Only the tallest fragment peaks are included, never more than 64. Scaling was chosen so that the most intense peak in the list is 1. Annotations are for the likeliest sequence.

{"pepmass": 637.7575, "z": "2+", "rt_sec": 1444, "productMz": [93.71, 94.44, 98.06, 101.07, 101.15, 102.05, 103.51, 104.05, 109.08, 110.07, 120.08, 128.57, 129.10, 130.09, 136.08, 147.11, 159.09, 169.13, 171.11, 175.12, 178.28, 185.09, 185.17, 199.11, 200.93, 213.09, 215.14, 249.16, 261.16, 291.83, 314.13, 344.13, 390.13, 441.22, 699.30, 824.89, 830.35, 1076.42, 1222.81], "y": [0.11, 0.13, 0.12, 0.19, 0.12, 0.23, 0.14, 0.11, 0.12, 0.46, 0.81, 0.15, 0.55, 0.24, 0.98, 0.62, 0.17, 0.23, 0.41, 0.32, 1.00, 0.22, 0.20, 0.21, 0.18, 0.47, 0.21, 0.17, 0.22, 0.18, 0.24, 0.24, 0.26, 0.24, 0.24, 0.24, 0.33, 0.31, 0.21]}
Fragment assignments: {"147.11": "y1 +K", "441.22": "y3 +MY", "699.30": "y5 +EE", "830.35": "y6 +M", "1076.42": "y8 +DM", "199.11": "b2 +TP", "314.13": "b3 +D", "129.10": "y1-H2O", "130.09": "y1-NH3", "171.11": "a2", "344.13": "internal-PDM", "390.13": "internal-MEE", "102.05": "immonium E", "104.05": "immonium M", "136.08": "immonium Y"}
Assignment: TPDMMEEMYK
Estimated confidence: confident, 99%
Modified residues: none; Calculated mass: 1273.5029 Da; Precursor mass error: -1.9 ppm; Cleavages seen: 6 of 9; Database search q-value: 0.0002; Neutral mass: 1273.500 Da; Peptide ends: one end was not made by the enzyme; Order not shown by the fragments: T1-P2, M8-Y9

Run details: The sample material stems from Homo sapiens. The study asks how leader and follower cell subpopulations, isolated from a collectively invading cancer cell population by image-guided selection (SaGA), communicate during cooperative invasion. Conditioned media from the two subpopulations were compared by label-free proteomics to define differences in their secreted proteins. Recorded for this sample: material: conditioned medium; strain: follower subpopulation. Digestion protease: trypsin. MS/MS on Thermo Orbitrap Fusion Lumos Tribrid, fragmentation by HCD.